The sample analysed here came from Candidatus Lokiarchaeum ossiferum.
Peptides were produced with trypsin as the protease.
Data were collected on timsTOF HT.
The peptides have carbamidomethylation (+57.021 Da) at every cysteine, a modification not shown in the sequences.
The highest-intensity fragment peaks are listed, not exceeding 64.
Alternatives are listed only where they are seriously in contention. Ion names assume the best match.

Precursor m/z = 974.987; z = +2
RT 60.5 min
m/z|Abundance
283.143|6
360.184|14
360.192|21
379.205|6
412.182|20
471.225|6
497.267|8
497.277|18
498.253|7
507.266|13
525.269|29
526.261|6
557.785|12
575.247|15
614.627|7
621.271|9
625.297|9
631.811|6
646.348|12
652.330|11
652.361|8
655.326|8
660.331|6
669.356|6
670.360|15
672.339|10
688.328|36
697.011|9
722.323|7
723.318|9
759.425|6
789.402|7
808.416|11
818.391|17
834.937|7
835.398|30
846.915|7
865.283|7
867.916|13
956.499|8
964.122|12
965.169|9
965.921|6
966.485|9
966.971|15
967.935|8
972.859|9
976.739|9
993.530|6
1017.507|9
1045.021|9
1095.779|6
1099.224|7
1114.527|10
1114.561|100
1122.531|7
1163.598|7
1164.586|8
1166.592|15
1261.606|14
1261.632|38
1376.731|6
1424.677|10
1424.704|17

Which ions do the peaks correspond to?
ion	m/z
y5	646.348
y6 +I	759.425
y8 +EE	1017.507
y9 +P	1114.561
y9²⁺	557.785
y10 +F	1261.632
y11 +Y	1424.704
y13²⁺ +YF	867.916
b4	525.269
b5 +Y	688.328
b6 +F	835.398
b3-H2O	360.192
b4-H2O	507.266
a4	497.277
int. TYFY	575.247
int. YFYF	621.271

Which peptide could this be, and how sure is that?
ITYFYFPEEIEEIQK [almost certain]

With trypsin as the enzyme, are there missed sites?
Missed cleavages: none.

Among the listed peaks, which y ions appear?
y5, y6, y8, y9, y10, y11 and y13.